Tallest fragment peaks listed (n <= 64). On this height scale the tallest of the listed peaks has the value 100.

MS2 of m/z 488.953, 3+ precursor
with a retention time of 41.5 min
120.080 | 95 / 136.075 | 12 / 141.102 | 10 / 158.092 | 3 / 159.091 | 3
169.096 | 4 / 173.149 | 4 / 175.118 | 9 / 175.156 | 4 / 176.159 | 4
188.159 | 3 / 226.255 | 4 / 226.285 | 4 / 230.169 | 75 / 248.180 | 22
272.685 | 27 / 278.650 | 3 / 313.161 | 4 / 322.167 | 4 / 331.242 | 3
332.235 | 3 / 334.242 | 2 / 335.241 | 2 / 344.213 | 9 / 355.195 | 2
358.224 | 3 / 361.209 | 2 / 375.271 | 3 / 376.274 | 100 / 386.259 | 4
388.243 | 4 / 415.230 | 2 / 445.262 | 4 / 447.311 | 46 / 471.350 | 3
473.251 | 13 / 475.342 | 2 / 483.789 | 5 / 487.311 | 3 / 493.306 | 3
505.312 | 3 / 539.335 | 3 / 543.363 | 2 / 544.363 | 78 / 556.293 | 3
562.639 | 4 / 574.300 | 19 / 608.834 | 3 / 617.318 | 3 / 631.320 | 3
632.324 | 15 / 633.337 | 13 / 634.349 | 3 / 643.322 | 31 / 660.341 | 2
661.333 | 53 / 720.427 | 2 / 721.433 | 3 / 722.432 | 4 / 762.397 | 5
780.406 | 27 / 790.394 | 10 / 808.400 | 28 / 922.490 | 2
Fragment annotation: 376.274 [y_1+], 447.311 [y_2+], 544.363 [y_3+], 272.685 [y_3++], 344.213 [b_1+], 473.251 [b_2+], 574.300 [b_3+], 661.333 [b_4+], 808.400 [b_5+], 556.293 [b_3-H2O+], 643.322 [b_4-H2O+], 790.394 [b_5-H2O+], 445.262 [a_2+], 633.337 [a_4+], 780.406 [a_5+], 141.102 [internal PA-CO], 169.096 [internal PA], 120.080 [immonium F], 230.169 [intact tag]
Candidates, best first:
1) [+229.1629]-NETSFLPAK[+229.1629] (prob. 99%)
Mods: a TMT 6/10/11-plex tag on the N-terminus and a TMT 6/10/11-plex tag on K9; Formula: C61[13C]8H111N13[15N]2O19; Theoretical neutral mass: 1463.8390 Da; Matched intensity: 78%; Backbone bonds with an ion: 8 of 8; Taxon: Homo sapiens; Observed mass: 1463.837 Da

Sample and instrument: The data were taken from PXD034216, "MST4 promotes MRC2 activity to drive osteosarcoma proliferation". Taxonomy: Homo sapiens. Sample details: strain: SaOS-2; material: osteosarcoma cells; tmt mix: MST4 overexpression and empty vector control, three replicates each. The protein sample was treated with trypsin for digestion. Acquisition: HCD on Orbitrap Fusion.